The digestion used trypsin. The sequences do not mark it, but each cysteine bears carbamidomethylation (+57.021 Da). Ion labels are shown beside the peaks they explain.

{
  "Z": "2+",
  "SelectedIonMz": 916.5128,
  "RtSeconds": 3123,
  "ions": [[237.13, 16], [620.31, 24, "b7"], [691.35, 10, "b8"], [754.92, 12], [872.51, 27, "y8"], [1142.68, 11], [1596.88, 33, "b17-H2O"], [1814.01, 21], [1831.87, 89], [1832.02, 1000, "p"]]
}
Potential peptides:
1. HVSPAGAAVGLPLTETLAK, probability 0.60
2. something else, probability 0.40
Neutral mass: 1831.011 Da